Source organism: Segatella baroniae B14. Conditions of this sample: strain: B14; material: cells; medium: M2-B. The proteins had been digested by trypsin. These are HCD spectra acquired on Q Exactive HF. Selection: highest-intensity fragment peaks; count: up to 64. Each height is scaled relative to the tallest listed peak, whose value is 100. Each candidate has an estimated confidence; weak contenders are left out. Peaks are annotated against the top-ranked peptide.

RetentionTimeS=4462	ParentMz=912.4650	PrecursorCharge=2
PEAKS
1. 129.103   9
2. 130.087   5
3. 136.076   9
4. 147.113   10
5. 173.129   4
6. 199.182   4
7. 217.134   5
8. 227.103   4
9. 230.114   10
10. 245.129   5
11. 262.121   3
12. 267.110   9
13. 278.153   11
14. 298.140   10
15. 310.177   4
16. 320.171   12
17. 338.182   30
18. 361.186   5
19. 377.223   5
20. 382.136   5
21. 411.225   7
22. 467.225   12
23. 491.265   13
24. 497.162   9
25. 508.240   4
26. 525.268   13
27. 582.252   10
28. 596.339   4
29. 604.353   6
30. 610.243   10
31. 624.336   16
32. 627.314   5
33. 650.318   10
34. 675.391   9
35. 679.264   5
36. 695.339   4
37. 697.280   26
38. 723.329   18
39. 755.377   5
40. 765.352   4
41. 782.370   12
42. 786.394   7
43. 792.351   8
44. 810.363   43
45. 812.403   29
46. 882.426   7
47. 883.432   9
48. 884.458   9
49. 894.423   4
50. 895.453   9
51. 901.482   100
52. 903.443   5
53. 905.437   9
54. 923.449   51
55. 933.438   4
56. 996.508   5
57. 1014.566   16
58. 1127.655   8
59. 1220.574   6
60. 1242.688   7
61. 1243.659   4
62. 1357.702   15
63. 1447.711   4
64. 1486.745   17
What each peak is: 147.113 (y1) | 278.153 (y2) | 377.223 (y3) | 491.265 (y4) | 604.353 (y5) | 675.391 (y6) | 901.482 (y8) | 1014.566 (y9) | 1127.655 (y10) | 1242.688 (y11) | 1357.702 (y12) | 1486.745 (y13) | 812.403 (y14^2+) | 338.182 (b3) | 467.225 (b4) | 582.252 (b5) | 697.280 (b6) | 810.363 (b7) | 923.449 (b8) | 1220.574 (b11) | 1447.711 (b13) | 129.103 (y1-H2O) | 130.087 (y1-NH3) | 884.458 (y8-NH3) | 320.171 (b3-H2O) | 679.264 (b6-H2O) | 792.351 (b7-H2O) | 905.437 (b8-H2O) | 173.129 (a2) | 782.370 (a7) | 895.453 (a8) | 227.103 (int PE) | 267.110 (int HE) | 298.140 (int PEA) | 382.136 (int HED) | 411.225 (int IPEA) | 497.162 (int HEDD) | 525.268 (int PEALN) | 624.336 (int PEALNV)
Putative peptide: SLHEDDLIPEALNVMK (confident)
PTMs: none
Formula: C79H130N20O27S
Calculated monoisotopic mass: 1822.9135 Da
Precursor mass error: +1.1 ppm
Matched intensity: 79%
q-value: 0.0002
Protein match: Phosphoglycerate kinase (pgk, D8DY78)
Protein positions: 256-271
Neutral mass: 1822.915 Da